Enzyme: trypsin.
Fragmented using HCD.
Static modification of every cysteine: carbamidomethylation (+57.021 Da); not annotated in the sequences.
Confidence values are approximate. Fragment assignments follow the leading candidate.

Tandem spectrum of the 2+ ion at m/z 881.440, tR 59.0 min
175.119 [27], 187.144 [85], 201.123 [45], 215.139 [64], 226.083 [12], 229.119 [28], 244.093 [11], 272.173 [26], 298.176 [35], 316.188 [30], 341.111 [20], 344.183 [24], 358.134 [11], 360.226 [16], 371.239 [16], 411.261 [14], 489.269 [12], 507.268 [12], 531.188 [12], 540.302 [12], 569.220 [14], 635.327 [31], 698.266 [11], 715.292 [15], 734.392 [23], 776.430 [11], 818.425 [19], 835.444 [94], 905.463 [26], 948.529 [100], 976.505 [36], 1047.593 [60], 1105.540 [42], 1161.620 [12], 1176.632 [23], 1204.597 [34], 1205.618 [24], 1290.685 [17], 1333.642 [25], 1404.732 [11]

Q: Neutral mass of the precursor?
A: 1760.865 Da; that is (m/z − 1.00728) times 2.

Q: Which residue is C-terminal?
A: R (arginine).

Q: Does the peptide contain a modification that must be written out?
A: Nope.

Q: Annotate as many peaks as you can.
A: 175.119 (y1+), 507.268 (y4+), 635.327 (y5+), 734.392 (y6+), 835.444 (y7+), 948.529 (y8+), 1047.593 (y9+), 1176.632 (y10+), 1290.685 (y11+), 1404.732 (y12+), 229.119 (b2+), 715.292 (b6+), 818.425 (y7-NH3+), 569.220 (b5-NH3+), 698.266 (b6-NH3+), 201.123 (a2+), 226.083 (EN-H2O internal), 244.093 (EN internal), 358.134 (ENN internal)

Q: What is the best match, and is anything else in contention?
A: DLENNEVITVQNAFR (90%)
Likely co-fragmented peptide: TITLEVEASDTIENVK (2+, m/z 881.46): 215.139 (b2+), 316.188 (b3+), 360.226 (y3+), 489.269 (y4+), 905.463 (y8+), 1105.540 (y10+), 1333.642 (y12+)